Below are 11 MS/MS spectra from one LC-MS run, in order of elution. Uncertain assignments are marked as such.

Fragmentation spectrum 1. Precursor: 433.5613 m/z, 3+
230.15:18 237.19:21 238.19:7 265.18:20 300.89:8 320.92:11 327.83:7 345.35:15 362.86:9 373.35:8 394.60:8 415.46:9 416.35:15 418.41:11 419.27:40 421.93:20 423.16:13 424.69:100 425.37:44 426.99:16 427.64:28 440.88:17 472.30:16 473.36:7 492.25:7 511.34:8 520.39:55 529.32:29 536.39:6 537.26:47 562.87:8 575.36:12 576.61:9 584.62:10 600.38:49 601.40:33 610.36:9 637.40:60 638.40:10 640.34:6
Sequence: KIPN[Deamidated]GVNGVEDR - 0.95
Elemental formula: C54H91N17O20; Calculated mass: 1297.6626 Da; Precursor error: -0.4 ppm; Intensity explained: 22%
Fragment ions:
y6^2+: 345.35
b7^2+: 362.86
y7^2+: 394.60
y3: 419.27
precursor-18^3+: 427.64
b9^2+: 440.88
b5: 511.34
y10^2+: 529.32
b11^2+: 562.87
y5: 575.36
b6: 610.36

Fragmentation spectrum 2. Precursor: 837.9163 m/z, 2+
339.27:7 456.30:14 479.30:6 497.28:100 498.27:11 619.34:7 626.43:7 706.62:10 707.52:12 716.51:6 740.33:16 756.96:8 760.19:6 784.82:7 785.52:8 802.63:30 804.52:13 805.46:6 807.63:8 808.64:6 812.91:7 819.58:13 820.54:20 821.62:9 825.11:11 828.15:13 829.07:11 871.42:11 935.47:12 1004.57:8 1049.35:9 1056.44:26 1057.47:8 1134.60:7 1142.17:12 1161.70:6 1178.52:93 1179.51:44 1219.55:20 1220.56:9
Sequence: [Carbamidomethyl]-VSLVYGQMNEPPGAR - 0.85 or something else - 0.15
Elemental formula: C72H115N21O23S; Calculated mass: 1673.8195 Da; Precursor error: -0.9 ppm; Intensity explained: 67%
Fragment ions:
b3-18: 339.27
b4: 456.30
y5-18: 479.30
y5: 497.28
y5 13C: 498.27
b5: 619.34
y6: 626.43
y13-18^2+: 707.52
y13^2+: 716.51
y7: 740.33
b7: 804.52
b7 13C: 805.46
y8: 871.42
b8: 935.47
y10: 1056.44
y10 13C: 1057.47
b10: 1178.52
b10 13C: 1179.51
y11: 1219.55
y11 13C: 1220.56

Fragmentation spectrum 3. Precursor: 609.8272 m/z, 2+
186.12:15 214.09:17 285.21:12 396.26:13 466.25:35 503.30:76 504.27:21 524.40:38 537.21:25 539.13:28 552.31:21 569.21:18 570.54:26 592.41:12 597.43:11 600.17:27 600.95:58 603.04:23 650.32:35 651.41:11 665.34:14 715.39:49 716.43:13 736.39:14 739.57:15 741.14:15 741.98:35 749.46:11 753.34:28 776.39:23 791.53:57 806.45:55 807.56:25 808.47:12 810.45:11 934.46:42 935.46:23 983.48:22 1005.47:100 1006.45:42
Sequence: [Carbamidomethyl]-GVAGAGVLAGFDK - 0.30 or something else - 0.70
Fragment ions:
a2: 186.12
b2: 214.09
b3: 285.21
y4: 466.25
y11^2+: 503.30
y5: 537.21
b7: 569.21
precursor-18^2+: 600.95
y6: 650.32
y6 13C: 651.41
y7: 749.46
b9: 753.34
y8: 806.45
y8 13C: 807.56
b10: 810.45
y10: 934.46
y10 13C: 935.46
y11: 1005.47
y11 13C: 1006.45

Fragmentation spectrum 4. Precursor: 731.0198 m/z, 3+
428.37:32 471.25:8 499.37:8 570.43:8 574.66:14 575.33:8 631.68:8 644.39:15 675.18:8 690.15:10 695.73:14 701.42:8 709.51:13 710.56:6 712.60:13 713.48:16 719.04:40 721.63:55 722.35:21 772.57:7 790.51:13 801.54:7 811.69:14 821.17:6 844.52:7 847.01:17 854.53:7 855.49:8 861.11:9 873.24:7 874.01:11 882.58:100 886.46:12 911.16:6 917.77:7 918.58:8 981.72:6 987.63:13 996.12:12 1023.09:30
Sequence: DQNIVSNASC[Propionamide]TTNC[Carbamidomethyl]LAPLAK - 0.70 or something else - 0.30
Fragment ions:
y4: 428.37
b4: 471.25
y5: 499.37
b5: 570.43
b12-18^2+: 644.39
b13-18^2+: 701.42
y7: 772.57
b14^2+: 790.51
y15^2+: 811.69
b15^2+: 847.01
y16^2+: 861.11
b16^2+: 882.58
y8: 886.46
y17^2+: 917.77
y9: 987.63
b19^2+: 1023.09

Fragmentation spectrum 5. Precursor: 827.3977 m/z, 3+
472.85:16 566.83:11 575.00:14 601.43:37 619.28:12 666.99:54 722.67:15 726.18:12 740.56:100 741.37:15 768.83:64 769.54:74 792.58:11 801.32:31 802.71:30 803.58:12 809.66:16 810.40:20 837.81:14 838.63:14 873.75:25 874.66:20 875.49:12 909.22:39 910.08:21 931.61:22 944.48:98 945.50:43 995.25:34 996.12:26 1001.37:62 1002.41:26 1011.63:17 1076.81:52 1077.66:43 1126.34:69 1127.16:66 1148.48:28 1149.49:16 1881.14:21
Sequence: [Carbamidomethyl]-KLHGDSPYFVMFGPDIC[Carbamidomethyl]GPGTK - 0.25 or KLH[Carbamidomethyl]GDSPYFVMFGPDIC[Carbamidomethyl]GPGTK - 0.05 or something else - 0.70
Fragment ions, taking the likeliest candidate:
y9^2+: 472.85
y11^2+: 575.00
b10^2+: 601.43
y6: 619.28
b11^2+: 666.99
b19^3+: 726.18
b12^2+: 740.56
b13^2+: 768.83
b7: 792.58
b16^2+: 931.61
y9: 944.48
y9 13C: 945.50
y10: 1001.37
y10 13C: 1002.41
b17^2+: 1011.63
y11: 1148.48
y11 13C: 1149.49

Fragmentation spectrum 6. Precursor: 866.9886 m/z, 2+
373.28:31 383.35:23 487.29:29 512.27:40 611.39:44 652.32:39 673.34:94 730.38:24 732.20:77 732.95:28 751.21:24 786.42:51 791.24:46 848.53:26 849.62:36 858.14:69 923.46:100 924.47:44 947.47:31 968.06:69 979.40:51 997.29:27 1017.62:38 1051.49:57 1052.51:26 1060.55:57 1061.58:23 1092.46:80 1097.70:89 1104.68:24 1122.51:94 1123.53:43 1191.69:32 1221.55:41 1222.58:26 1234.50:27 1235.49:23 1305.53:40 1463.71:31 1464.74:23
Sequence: [Carbamidomethyl]-LVLEVAQHLGENVVR - 0.70 or something else - 0.30
Fragment ions:
y3: 373.28
b3: 383.35
y4: 487.29
b4: 512.27
b5 or y11^2+: 611.39
y6: 673.34
b13^2+: 730.38
y13^2+: 732.20
y7: 786.42
precursor-18^2+: 858.14
y8: 923.46
y8 13C: 924.47
b8: 947.47
y9: 1051.49
y9 13C: 1052.51
b9: 1060.55
b9 13C: 1061.58
y10: 1122.51
y10 13C: 1123.53
y11: 1221.55
y11 13C: 1222.58
y13: 1463.71
y13 13C: 1464.74

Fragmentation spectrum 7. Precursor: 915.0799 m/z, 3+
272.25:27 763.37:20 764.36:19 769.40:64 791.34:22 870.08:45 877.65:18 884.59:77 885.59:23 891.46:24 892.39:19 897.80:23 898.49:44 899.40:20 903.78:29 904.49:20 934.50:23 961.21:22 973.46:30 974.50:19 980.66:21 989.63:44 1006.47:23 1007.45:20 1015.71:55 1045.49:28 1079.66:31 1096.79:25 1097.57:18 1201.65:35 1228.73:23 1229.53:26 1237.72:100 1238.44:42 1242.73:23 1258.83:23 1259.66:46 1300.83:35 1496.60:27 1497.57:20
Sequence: TFGVFSC[Carbamidomethyl]GPPNMTNNLDGAC[Propionamide]TNLNK - 0.35 or something else - 0.65
Fragment ions:
y6: 763.37
y8: 891.46
y9: 1006.47
y20^2+: 1096.79

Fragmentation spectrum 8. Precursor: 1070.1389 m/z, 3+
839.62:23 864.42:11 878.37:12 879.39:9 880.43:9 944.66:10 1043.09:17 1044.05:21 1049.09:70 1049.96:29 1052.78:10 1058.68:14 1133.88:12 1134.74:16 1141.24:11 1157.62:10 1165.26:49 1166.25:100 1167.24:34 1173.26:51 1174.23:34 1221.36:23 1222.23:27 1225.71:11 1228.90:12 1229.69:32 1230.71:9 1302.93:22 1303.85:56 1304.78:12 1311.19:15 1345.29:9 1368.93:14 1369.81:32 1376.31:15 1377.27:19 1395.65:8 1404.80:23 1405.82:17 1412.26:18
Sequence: C[Propionamide]PEAMFQPSFLGMESSGIHETSYNSIM[Oxidation]K - 0.30 or C[Propionamide]PEAMFQPSFLGM[Oxidation]ESSGIHETSYNSIMK - 0.05 or something else - 0.65
Fragment ions, taking the likeliest candidate:
b7: 878.37
y21^2+: 1166.25
y10: 1225.71
y23^2+: 1303.85
y12: 1395.65
y25^2+: 1404.80

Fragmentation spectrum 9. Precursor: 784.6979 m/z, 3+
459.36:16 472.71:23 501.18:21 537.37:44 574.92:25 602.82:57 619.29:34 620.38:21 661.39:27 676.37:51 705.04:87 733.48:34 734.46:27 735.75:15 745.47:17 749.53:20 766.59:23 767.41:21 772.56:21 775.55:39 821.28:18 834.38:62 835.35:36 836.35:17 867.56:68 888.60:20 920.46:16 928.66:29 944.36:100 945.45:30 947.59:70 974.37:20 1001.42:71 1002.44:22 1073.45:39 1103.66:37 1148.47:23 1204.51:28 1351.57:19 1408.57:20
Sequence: LH[Carbamidomethyl]GDSPYFVMFGPDIC[Carbamidomethyl]GPGTK - 0.15 or [Carbamidomethyl]-LHGDSPYFVMFGPDIC[Carbamidomethyl]GPGTK - 0.05 or LHGD[Carbamidomethyl]SPYFVMFGPDIC[Carbamidomethyl]GPGTK - 0.05 or something else - 0.75
Fragment ions, taking the likeliest candidate:
y5: 459.36
y9^2+: 472.71
y10^2+: 501.18
b9^2+: 537.37
y11^2+: 574.92
b10^2+: 602.82
y6: 619.29
b11^2+: 676.37
b12^2+: 705.04
b15^2+: 867.56
y9: 944.36
y9 13C: 945.45
b16^2+: 947.59
b8: 974.37
y10: 1001.42
y10 13C: 1002.44
b9: 1073.45
b20^2+: 1103.66
y11: 1148.47
b10: 1204.51
b11: 1351.57
b12: 1408.57

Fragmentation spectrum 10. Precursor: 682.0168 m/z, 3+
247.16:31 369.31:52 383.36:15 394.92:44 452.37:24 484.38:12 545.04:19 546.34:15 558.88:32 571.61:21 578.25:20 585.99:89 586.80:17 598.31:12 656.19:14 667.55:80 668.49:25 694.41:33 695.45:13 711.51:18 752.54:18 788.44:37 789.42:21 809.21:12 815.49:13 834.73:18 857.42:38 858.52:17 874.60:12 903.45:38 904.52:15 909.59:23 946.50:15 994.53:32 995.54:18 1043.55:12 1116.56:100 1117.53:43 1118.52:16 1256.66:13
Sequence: [Carbamidomethyl]-GIAELGIYPAVDPLDSNSR - 0.25 or something else - 0.75
Fragment ions:
y7^2+: 394.92
y8^2+: 452.37
b11^2+: 571.61
y5: 578.25
y11^2+: 585.99
b6: 598.31
y12^2+: 667.55
b7: 711.51
y14^2+: 752.54
y7: 788.44
y7 13C: 789.42
y15^2+: 809.21
b8: 874.60
y8: 903.45
y8 13C: 904.52
b12: 1256.66

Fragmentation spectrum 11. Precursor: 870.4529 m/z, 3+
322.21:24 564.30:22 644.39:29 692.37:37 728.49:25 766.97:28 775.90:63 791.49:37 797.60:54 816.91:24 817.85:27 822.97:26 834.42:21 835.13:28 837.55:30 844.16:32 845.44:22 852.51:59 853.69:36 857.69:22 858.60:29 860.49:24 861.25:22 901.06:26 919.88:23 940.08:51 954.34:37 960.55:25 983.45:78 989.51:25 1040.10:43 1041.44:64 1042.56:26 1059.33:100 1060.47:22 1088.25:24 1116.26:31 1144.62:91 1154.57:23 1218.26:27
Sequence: [Carbamidomethyl]-TTVTALSGDGVGPELLSYVQEIFR - 0.45 or something else - 0.55
Fragment ions:
y2: 322.21
y4: 564.30
b6: 644.39
y5: 692.37
b15^2+: 728.49
y13-18^2+: 766.97
y13^2+: 775.90
y6: 791.49
b18-18^2+: 901.06
y17^2+: 940.08
y7: 954.34
b10: 960.55
y18^2+: 983.45
y19^2+: 1040.10
y8: 1041.44
y8 13C: 1042.56
b11: 1059.33
b11 13C: 1060.47
b21^2+: 1088.25
b22^2+: 1144.62
y9: 1154.57
b23^2+: 1218.26

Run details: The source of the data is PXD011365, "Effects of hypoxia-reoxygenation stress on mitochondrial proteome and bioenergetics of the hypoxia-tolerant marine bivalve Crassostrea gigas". Species of origin: Magallana gigas. Proteins were digested with trypsin. The experiment used CID for fragmentation. MS2 resolution: low (0.5 m/z tolerance).